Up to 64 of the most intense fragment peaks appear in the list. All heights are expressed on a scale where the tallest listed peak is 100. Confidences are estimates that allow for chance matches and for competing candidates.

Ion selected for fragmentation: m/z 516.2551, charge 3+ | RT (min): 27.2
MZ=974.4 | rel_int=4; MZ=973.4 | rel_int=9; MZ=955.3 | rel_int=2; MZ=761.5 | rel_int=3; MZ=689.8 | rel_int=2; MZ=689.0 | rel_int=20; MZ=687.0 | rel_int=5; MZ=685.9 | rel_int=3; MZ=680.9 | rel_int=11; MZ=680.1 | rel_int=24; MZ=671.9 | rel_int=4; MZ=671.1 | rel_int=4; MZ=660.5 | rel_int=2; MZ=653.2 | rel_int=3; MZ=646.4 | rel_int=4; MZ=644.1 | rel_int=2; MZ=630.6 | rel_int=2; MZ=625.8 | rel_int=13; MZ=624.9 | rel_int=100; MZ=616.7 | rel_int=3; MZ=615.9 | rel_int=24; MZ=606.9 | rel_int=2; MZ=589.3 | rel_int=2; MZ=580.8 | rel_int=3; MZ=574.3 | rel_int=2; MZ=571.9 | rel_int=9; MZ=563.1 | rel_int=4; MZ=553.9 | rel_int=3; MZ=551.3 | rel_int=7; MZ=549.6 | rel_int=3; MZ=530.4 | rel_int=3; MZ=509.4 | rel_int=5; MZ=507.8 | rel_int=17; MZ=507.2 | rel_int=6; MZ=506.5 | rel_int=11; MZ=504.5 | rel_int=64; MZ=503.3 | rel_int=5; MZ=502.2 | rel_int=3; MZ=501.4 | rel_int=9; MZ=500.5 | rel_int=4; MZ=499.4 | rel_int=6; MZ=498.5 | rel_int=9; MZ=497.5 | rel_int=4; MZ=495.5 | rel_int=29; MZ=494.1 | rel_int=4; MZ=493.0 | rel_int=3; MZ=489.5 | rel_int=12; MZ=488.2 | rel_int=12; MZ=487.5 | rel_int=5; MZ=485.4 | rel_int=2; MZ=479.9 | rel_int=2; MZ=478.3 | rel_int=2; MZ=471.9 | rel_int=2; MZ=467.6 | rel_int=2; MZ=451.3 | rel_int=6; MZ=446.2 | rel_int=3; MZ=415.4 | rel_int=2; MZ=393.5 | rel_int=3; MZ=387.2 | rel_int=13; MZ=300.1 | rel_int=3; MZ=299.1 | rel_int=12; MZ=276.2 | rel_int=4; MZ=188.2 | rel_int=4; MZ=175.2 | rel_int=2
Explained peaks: {"y1 +R": 175.2, "y3 +PD": 387.2, "y4 +T": 488.2, "y5 +T": 589.3, "y6 +G": 646.4, "y9 +PDD": 973.4, "y9++": 487.5, "y10++ +K": 551.3, "y11++ +F": 624.9, "y12++ +Q": 689.0, "b2 +(cam)-IQ": 299.1, "b3 +F": 446.2, "b4 +K": 574.3, "b7++ +PDD": 451.3, "b8++ +G": 479.9, "b9++ +T": 530.4, "b10++ +T": 580.8, "b12++ +PD": 687.0, "y11-H2O++": 615.9, "b10-H2O++": 571.9, "y12-H2O++ or y12-NH3++": 680.1, "y9 M+1": 974.4}
Putative peptide: (cam)-IQFKPDDGTTPDR [0.80]
Neutral mass: 1545.743 Da

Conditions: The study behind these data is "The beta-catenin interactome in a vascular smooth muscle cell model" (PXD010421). Material from Rattus norvegicus was analysed. Experimental condition: strain: A10 (ATCC CRL-1476); material: aortic vascular smooth muscle cells; medium: high glucose DMEM with 10% fetal bovine serum; treatment: rabbit serum control pull-down; extract: immunoprecipitate eluate. The proteins underwent trypsin digestion. Acquired on LTQ Orbitrap Elite with CID. Fragment m/z values are accurate only to about 0.5.